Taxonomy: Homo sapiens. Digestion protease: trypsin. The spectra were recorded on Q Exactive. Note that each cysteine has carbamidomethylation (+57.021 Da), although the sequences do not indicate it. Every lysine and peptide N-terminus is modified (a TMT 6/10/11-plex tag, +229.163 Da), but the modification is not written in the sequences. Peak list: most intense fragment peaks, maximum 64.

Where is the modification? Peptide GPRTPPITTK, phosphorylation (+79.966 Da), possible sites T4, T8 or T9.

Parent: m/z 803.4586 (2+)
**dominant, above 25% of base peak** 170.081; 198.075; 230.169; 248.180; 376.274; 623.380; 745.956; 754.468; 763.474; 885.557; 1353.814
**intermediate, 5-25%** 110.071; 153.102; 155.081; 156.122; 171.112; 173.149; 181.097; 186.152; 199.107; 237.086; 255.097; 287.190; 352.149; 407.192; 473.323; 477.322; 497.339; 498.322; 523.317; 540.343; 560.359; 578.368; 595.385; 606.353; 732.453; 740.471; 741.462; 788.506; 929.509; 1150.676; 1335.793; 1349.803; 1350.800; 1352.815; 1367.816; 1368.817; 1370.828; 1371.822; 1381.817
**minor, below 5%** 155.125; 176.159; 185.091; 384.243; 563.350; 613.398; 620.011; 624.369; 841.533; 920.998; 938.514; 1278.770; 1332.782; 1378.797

The location is T4: GPRT(+79.97)PPITTK. Fits T4, not T8: y3 at 578.368, y5 at 788.506 and y6 at 885.557. When tested against y3 at 578.368, y5 at 788.506 and y6 at 885.557, the placement at T4 holds and the placement at T9 does not.

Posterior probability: 99%
Peaks accounted for:
623.380  b4-H3PO4
230.169  tag ion
754.468  p-H3PO4^2
885.557  y6
376.274  y1
560.359  y3-H2O
578.368  y3
788.506  y5
477.322  y2
540.343  b3
287.190  b1
523.317  b3-NH3
384.243  b2